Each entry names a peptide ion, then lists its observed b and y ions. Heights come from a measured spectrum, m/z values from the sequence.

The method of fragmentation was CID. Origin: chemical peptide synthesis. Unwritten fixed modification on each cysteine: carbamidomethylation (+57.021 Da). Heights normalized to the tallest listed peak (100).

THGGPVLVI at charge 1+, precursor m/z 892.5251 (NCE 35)
296.1353 1 b(3)
344.2544 1 y(3)
353.1568 1 b(4)
443.3228 1 y(4)
450.2096 2 b(5)
540.3755 4 y(5)
549.2780 7 b(6)
597.3970 2 y(6)
654.4185 6 y(7)
662.3621 42 b(7)
761.4304 100 b(8)
791.4774 2 y(8)

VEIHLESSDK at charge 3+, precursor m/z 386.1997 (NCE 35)
131.5735 1 y(2) 2+
147.1128 2 y(1)
175.0895 1 y(3) 2+
218.6055 1 y(4) 2+
229.1183 21 b(2)
240.1343 1 b(4) 2+
262.1397 1 y(2)
283.1268 1 y(5) 2+
339.6689 6 y(6) 2+
342.2024 1 b(3)
349.1718 1 y(3)
361.1976 3 b(6) 2+
404.7136 1 b(7) 2+
408.1983 15 y(7) 2+
436.2038 7 y(4)
448.2296 1 b(8) 2+
464.7404 4 y(8) 2+
479.2613 5 b(4)
505.7431 6 b(9) 2+
529.2617 100 y(9) 2+
565.2464 6 y(5)
592.3453 1 b(5)
678.3304 11 y(6)
721.3879 1 b(6)
808.4199 1 b(7)
815.3893 1 y(7)
895.4520 1 b(8)
928.4734 1 y(8)

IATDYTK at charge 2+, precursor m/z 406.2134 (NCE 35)
147.1128 1 y(1)
185.1284 33 b(2)
248.1605 1 y(2)
263.6290 1 y(4) 2+
286.1761 3 b(3)
314.1529 1 y(5) 2+
349.6714 6 y(6) 2+
401.2031 1 b(4)
411.2238 1 y(3)
526.2507 5 y(4)
564.2664 1 b(5)
627.2985 100 y(5)
665.3141 1 b(6)
698.3356 20 y(6)

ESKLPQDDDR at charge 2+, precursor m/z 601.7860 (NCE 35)
175.1190 3 y(1)
217.0819 1 b(2)
278.1605 1 b(5) 2+
290.1459 19 y(2)
324.6328 1 y(5) 2+
342.1898 1 b(6) 2+
345.1768 7 b(3)
373.1592 2 y(6) 2+
405.1729 8 y(3)
429.7012 3 y(7) 2+
457.2167 2 b(8) 2+
458.2609 23 b(4)
493.7487 9 y(8) 2+
514.7302 2 b(9) 2+
520.1998 17 y(4)
537.2647 29 y(9) 2+
555.3137 9 b(5)
648.2584 2 y(5)
683.3723 1 b(6)
745.3111 100 y(6)
798.3992 5 b(7)
858.3952 19 y(7)
913.4261 15 b(8)
986.4902 1 y(8)
1028.4531 6 b(9)
1073.5222 1 y(9)

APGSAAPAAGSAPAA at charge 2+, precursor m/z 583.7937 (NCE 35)
169.0972 2 b(2)
226.1186 1 b(3)
258.1448 48 y(3)
313.1506 2 b(4)
329.1819 6 y(4)
384.1878 6 b(5)
416.2140 2 y(5)
455.2249 28 b(6)
473.2354 9 y(6)
544.2725 11 y(7)
552.2776 18 b(7)
615.3097 2 y(8)
623.3148 6 b(8)
694.3519 12 b(9)
712.3624 26 y(9)
751.3734 4 b(10)
783.3995 5 y(10)
838.4053 9 b(11)
854.4366 2 y(11)
909.4424 100 b(12)
941.4687 1 y(12)
1006.4952 1 b(13)

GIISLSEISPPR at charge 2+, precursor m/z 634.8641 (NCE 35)
171.1128 1 b(2)
272.1717 1 y(2)
284.1969 1 b(3)
349.6952 1 y(6) 2+
369.2245 100 y(3)
371.2289 2 b(4)
393.2112 1 y(7) 2+
456.2565 23 y(4)
484.3130 3 b(5)
493.2693 1 y(9) 2+
549.8113 5 y(10) 2+
569.3406 8 y(5)
571.3450 2 b(6)
698.3832 5 y(6)
700.3876 4 b(7)
785.4152 13 y(7)
813.4716 13 b(8)
898.4993 2 y(8)
900.5037 80 b(9)
985.5313 4 y(9)
997.5565 1 b(10)
1094.6093 1 b(11)
1098.6154 1 y(10)

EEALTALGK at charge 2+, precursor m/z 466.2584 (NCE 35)
147.1128 1 y(1)
204.1343 19 y(2)
259.0925 2 b(2)
301.6972 1 y(6) 2+
317.2183 10 y(3)
330.1296 1 b(3)
337.2158 4 y(7) 2+
388.2554 38 y(4)
401.7371 1 y(8) 2+
443.2137 1 b(4)
489.3031 100 y(5)
544.2613 1 b(5)
602.3872 11 y(6)
615.2985 1 b(6)
673.4243 13 y(7)
728.3825 1 b(7)
785.4039 1 b(8)
802.4669 1 y(8)

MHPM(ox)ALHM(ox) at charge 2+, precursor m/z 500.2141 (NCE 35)
166.0532 7 y(1)
244.1203 1 y(4) 2+
257.1010 1 b(4) 2+
269.1067 71 b(2)
303.1122 3 y(2)
349.1617 1 b(6) 2+
366.1594 4 b(3)
366.1644 4 y(6) 2+
416.1962 2 y(3)
417.6911 6 b(7) 2+
434.6938 9 y(7) 2+
487.2333 1 y(4)
513.1948 1 b(4)
584.2319 1 b(5)
634.2687 1 y(5)
697.3160 4 b(6)
731.3215 100 y(6)
834.3749 6 b(7)
868.3804 1 y(7)

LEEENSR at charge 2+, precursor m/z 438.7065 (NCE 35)
175.1190 5 y(1)
243.1339 44 b(2)
253.1219 1 y(4) 2+
262.1510 4 y(2)
317.6432 2 y(5) 2+
372.1765 15 b(3)
376.1939 7 y(3)
382.1645 4 y(6) 2+
501.2191 3 b(4)
505.2365 12 y(4)
615.2620 2 b(5)
634.2791 100 y(5)
702.2941 1 b(6)
763.3217 9 y(6)

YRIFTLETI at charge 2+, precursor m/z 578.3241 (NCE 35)
233.1496 30 y(2)
320.1717 8 b(2)
341.1896 1 b(5) 2+
362.1922 11 y(3)
397.7316 1 b(6) 2+
433.2558 7 b(3)
462.2529 5 b(7) 2+
475.2762 6 y(4)
496.7924 1 y(8) 2+
512.7767 100 b(8) 2+
576.3239 1 y(5)
681.3719 14 b(5)
723.3923 4 y(6)
794.4559 36 b(6)
836.4764 7 y(7)
923.4985 65 b(7)
1024.5463 29 b(8)

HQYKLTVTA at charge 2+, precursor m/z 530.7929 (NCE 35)
191.1026 20 y(2)
266.1248 34 b(2)
279.1452 1 b(4) 2+
290.1711 4 y(3)
335.6872 1 b(5) 2+
386.2110 9 b(6) 2+
391.2187 3 y(4)
398.2342 2 y(7) 2+
429.1881 19 b(3)
435.7452 39 b(7) 2+
462.2635 8 y(8) 2+
486.2691 100 b(8) 2+
504.3028 14 y(5)
557.2831 7 b(4)
632.3978 8 y(6)
670.3671 8 b(5)
771.4148 18 b(6)
795.4611 76 y(7)
870.4832 35 b(7)
923.5197 43 y(8)
971.5309 1 b(8)

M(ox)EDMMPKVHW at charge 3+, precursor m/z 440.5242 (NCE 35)
205.0972 40 y(1)
221.1159 3 y(3) 2+
277.0853 13 b(2)
285.1634 3 y(4) 2+
333.6897 100 y(5) 2+
342.1561 5 y(2)
392.1122 28 b(3)
399.2100 36 y(6) 2+
440.1741 1 b(7) 2+
441.2245 1 y(3)
464.7302 73 y(7) 2+
489.7083 6 b(8) 2+
522.2437 90 y(8) 2+
523.1527 68 b(4)
558.2377 61 b(9) 2+
569.3195 4 y(4)
586.7650 65 y(9) 2+
654.1932 9 b(5)
666.3722 40 y(5)
751.2460 1 b(6)
797.4127 3 y(6)
879.3409 1 b(7)
928.4532 1 y(7)
978.4093 2 b(8)